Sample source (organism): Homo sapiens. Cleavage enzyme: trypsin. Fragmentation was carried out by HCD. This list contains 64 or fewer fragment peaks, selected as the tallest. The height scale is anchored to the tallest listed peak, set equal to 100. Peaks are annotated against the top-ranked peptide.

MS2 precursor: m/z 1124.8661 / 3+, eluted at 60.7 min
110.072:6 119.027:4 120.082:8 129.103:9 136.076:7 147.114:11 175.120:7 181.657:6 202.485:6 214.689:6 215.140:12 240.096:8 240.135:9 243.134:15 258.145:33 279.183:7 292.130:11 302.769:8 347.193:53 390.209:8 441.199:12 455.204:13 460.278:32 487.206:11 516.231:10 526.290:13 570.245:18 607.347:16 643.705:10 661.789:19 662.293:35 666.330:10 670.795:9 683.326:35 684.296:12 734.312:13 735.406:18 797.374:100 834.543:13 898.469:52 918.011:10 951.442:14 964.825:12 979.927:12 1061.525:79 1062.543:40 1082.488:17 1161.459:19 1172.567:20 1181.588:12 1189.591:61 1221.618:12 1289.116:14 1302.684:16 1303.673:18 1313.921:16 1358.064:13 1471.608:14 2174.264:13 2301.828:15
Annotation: {"y1": 147.114, "y3": 347.193, "y4": 460.278, "y5": 607.347, "y6": 735.406, "y7": 898.469, "y8": 1061.525, "y9": 1189.591, "y10": 1302.684, "b6": 683.326, "b7": 797.374, "b9": 951.442, "b10": 1082.488, "b14": 1471.608, "y1-H2O": 129.103, "y2-H2O": 258.145, "y9-NH3": 1172.567, "internal LE-CO": 215.140, "internal LE": 243.134, "internal QY": 292.130, "internal PDEV": 441.199, "internal LEED": 487.206, "internal PDEVE": 570.245, "immonium F": 120.082, "immonium Y": 136.076}
Peptide: LPDEVENPGMNSGMLEEDLIQYYQFLAEK
Chance of being right: 99%
PTMs: none | Chemical formula: C149H226N34O51S2 | Error: +5.5 ppm | Matched intensity: 61% | Bond coverage: 14 of 28 | Protein's organism: Homo sapiens | Precursor neutral mass: 3371.576 Da | Residues whose order the peaks leave open: L1-E6, P8-G9, N11-M14, L15-L19, A27-E28